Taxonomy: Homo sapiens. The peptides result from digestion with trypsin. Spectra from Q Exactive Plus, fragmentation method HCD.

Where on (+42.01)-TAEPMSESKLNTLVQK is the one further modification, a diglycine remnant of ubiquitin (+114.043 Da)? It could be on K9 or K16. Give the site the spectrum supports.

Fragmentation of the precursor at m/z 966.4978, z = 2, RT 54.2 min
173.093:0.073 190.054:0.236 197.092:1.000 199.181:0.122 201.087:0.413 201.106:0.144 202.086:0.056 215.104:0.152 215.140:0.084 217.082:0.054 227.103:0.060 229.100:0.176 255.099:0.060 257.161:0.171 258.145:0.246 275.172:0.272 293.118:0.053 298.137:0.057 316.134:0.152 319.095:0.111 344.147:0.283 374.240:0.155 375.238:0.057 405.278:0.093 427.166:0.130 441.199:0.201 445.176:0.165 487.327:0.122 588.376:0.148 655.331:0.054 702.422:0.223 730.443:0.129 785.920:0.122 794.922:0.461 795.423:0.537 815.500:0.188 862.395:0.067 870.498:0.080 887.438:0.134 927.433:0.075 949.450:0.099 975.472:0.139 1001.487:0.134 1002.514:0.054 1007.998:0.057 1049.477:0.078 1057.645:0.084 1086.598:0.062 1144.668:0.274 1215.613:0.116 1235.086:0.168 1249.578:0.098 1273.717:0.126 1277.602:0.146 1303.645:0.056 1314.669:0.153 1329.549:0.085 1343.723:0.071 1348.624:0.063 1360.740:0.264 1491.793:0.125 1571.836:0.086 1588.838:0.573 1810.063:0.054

The answer is K9, corresponding to (+42.01)-TAEPMSESK(+114.04)LNTLVQK. Evidence: y2 at 275.172, y3 at 374.240 and y7 at 815.500. Fits K9. Does not fit K16.

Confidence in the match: 0.99
Interpreted peaks: 275.172 [y2], 374.240 [y3], 487.327 [y4], 588.376 [y5], 702.422 [y6], 815.500 [y7], 1057.645 [y8], 1144.668 [y9], 1273.717 [y10], 1360.740 [y11], 1491.793 [y12], 1588.838 [y13], 794.922 [y13(2+)], 215.104 [b2], 344.147 [b3], 441.199 [b4], 257.161 [y2-18], 258.145 [y2-17], 1343.723 [y11-17], 1571.836 [y13-17], 785.920 [y13-18(2+)], 197.092 [b2-18], 173.093 [internal-AE-28], 201.087 [internal-AE], 201.106 [internal-PM-28], 215.140 [internal-TL], 217.082 [internal-SE], 227.103 [internal-EP], 229.100 [internal-PM], 316.134 [internal-PMS], 445.176 [internal-EPMS], 795.423 [y13(2+) 13C]